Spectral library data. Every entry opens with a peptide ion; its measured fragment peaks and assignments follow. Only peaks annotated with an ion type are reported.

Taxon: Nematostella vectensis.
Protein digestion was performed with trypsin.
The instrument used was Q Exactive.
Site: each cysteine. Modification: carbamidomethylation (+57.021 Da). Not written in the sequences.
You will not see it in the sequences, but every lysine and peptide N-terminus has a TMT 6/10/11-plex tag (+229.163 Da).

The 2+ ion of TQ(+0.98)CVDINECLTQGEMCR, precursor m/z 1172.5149
112.0870 [10] immonium R-NH3 | 133.0428 [10] immonium C(cam) | 158.0922 [12] y1-NH3 | 175.1183 [62] y1 | 230.1694 [99] cleaved tag | 287.1350 [7] internal TQG |
303.2217 [25] a1 | 318.1224 [20] y2-NH3 | 331.2168 [46] b1 | 335.1501 [7] y2 | 432.2644 [14] a2 | 449.1642 [11] y3-NH3 |
460.2595 [29] b2 | 466.1887 [24] y3 | 592.2934 [16] a3 | 620.2880 [32] b3 | 635.2265 [6] y5-NH3 | 652.2495 [17] y5 |
691.3630 [14] a4 | 719.3533 [14] b4 | 780.3080 [7] y6 | 816.3665 [47] b5-H2O | 834.3845 [100] b5 | 881.3632 [13] y7 |
947.4678 [21] b6 | 994.4443 [7] y8 | 1061.5112 [18] b7 | 1154.4635 [14] y9 | 1190.5552 [12] b8 | 1283.5074 [7] y10 |
1350.5883 [8] b9 | 1397.5509 [17] y11 | 1463.6660 [7] b10 | 1510.6361 [25] y12 | 1625.6687 [15] y13
Confidence: 98%

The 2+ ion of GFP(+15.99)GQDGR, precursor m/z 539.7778
101.0710 [4] immonium Q | 112.0868 [7] immonium R-NH3 | 120.0806 [3] immonium F | 157.1080 [2] y1-H2O | 158.0919 [15] y1-NH3 | 171.0760 [2] internal P(+15.99)G |
175.1186 [23] y1 | 215.1130 [8] y2-NH3 | 230.1694 [26] cleaved tag | 232.1396 [100] y2 | 259.1959 [4] a1 | 287.1904 [14] b1 |
299.1339 [4] internal P(+15.99)GQ | 301.1129 [1] internal GQD | 330.1392 [3] y3-NH3 | 347.1656 [2] y3 | 406.2636 [17] a2 | 414.1606 [7] internal P(+15.99)GQD |
434.2589 [28] b2 | 530.7675 [2] precursor-H2O++ | 547.3036 [1] b3 | 604.3279 [8] b4 | 628.2656 [4] y6-NH3 | 645.2925 [9] y6 |
704.3882 [5] a5 | 732.3818 [8] b5 | 792.3610 [3] y7 | 830.3785 [2] b6-NH3 | 847.4122 [30] b6
Confidence: 90%

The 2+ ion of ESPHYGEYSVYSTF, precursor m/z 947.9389
102.0549 [4] immonium E | 110.0713 [25] immonium H | 120.0807 [8] immonium F | 136.0753 [43] immonium Y | 161.0917 [8] internal ST-CO | 166.0855 [13] y1 |
187.1074 [6] internal SV | 189.0864 [11] internal ST | 221.0916 [6] internal YG | 230.1695 [42] cleaved tag | 233.0909 [9] internal YS-H2O | 249.1222 [7] y2-H2O |
251.1027 [4] internal YS | 267.1324 [17] y2 | 350.1317 [8] internal YGE | 359.2115 [12] b1 | 418.2494 [4] a2 | 446.2436 [18] b2 |
640.2927 [22] b9++ | 652.3587 [37] a4 | 680.3541 [100] b4 | 843.4168 [38] b5 | 900.4404 [24] b6 | 1001.4806 [15] a7 |
1029.4813 [81] b7 | 1164.5492 [19] a8 | 1192.5439 [26] b8 | 1261.5637 [82] b9-H2O | 1360.6354 [15] b10-H2O
Confidence: 99%

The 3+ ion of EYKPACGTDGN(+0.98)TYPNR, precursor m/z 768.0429
112.0867 [11] immonium R-NH3 | 136.0751 [30] immonium Y | 157.1078 [5] y1-H2O | 158.0917 [9] y1-NH3 | 175.1181 [100] y1 | 212.1019 [15] internal PN |
230.1691 [98] cleaved tag | 272.1339 [11] y2-NH3 | 329.1262 [4] internal PAC | 331.2161 [17] a1 | 359.2109 [43] b1 | 369.1865 [38] y3-NH3 |
386.2128 [20] y3 | 494.2787 [7] a2 | 521.3253 [7] internal YK | 522.2736 [19] b2 | 549.2756 [10] y4 | 602.2224 [4] internal PACGTD |
650.3224 [88] y5 | 765.3487 [4] y6 | 822.3696 [66] y7 | 851.5352 [40] a3 | 879.5300 [64] b3 | 937.3937 [8] y8 |
976.5817 [6] b4 | 1019.6243 [21] a5 | 1038.4491 [4] y9 | 1047.6188 [26] b5 | 1095.4662 [12] y10 | 1179.6543 [19] a6 |
1207.6492 [20] b6 | 1255.4960 [9] y11 | 1264.6704 [12] b7 | 1326.5288 [5] y12 | 1337.7223 [7] a8 | 1365.7172 [10] b8 |
1423.5831 [38] y13 | 1480.7430 [70] b9 | 1652.7919 [62] b11 | 1753.8416 [21] b12 | 1780.8424 [8] y14 | 1898.8962 [4] b13-H2O |
1943.9052 [13] y15
Confidence: 98%